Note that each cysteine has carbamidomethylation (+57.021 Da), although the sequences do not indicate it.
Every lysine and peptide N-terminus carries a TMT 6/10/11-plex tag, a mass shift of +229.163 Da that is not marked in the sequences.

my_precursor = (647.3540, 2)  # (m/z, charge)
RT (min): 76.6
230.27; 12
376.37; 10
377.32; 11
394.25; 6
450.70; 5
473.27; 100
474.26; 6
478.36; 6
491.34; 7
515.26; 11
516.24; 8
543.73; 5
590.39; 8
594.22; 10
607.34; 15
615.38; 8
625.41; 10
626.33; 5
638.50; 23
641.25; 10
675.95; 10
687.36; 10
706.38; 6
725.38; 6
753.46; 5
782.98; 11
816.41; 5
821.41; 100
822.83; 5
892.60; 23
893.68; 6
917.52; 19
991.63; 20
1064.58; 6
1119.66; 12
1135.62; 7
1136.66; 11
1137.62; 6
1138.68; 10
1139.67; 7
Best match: FTEVDAVQR
Reliability: high
Calculated monoisotopic mass: 1292.6928 Da | Error: +0.5 ppm | Matched intensity: 66% | Cleavages seen: 8 of 8 | Residues whose order the peaks leave open: none
Fragment matches: 377.32 is b_1 | 473.27 is y_4 | 474.26 is y_4 isotope | 478.36 is b_2 | 590.39 is b_3-17 | 607.34 is b_3 | 638.50 is prec-18^2+ | 687.36 is y_6 | 706.38 is b_4 | 816.41 is y_7 | 821.41 is b_5 | 892.60 is b_6 | 893.68 is b_6 isotope | 917.52 is y_8 | 991.63 is b_7 | 1119.66 is b_8

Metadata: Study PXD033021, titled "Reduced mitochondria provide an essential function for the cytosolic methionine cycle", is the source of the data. Source species: Paratrimastix pyriformis. The sample: material: cells; tmt channels: differential centrifugation subcellular fractions (LOPIT). Enzyme: trypsin. The peptide ions were fragmented by CID; the mass spectrometer was Orbitrap Fusion. Low-resolution MS/MS; allow 0.5 m/z on fragment masses.